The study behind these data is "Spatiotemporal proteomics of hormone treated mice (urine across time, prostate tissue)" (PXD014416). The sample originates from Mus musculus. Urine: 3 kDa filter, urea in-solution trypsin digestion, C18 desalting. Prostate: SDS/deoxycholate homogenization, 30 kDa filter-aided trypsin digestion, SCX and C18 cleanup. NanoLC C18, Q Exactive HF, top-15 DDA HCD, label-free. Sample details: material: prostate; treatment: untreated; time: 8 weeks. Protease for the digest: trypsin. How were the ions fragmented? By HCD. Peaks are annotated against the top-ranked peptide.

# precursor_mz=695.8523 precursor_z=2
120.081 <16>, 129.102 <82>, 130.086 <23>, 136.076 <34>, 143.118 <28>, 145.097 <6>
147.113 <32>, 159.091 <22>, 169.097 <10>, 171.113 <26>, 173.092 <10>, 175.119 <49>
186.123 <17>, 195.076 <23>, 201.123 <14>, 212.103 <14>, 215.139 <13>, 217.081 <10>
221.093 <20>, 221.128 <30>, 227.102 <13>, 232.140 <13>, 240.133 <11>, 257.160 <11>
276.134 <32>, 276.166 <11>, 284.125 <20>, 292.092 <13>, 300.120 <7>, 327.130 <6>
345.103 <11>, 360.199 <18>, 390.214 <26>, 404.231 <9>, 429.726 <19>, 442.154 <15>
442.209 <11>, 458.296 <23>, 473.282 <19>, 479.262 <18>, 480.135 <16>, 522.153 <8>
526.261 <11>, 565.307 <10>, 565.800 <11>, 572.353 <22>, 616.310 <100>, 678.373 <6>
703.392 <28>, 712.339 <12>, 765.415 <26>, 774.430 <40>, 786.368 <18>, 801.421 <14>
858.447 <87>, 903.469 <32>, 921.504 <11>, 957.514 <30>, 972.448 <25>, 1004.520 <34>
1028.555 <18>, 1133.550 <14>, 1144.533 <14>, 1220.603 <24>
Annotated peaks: y1 at 175.119; y3 at 360.199; y4 at 473.282; y5 at 572.353; y6 at 703.392; y7 at 774.430; y8 at 903.469; y9 at 1004.520; y10 at 1133.550; y11 at 1220.603; b2 at 171.113; b3-18 at 240.133; a2 at 143.118
Putative peptide: VASETEAMVLGQR
Confidence in the match: 0.99
Chemical formula: C57H99N17O21S
Precursor error: -1.6 ppm
Cleavages seen: 10 of 12
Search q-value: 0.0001
Protein match: Cingulin (Cgn, A0A5F8MPT6)
Position in protein: 694-706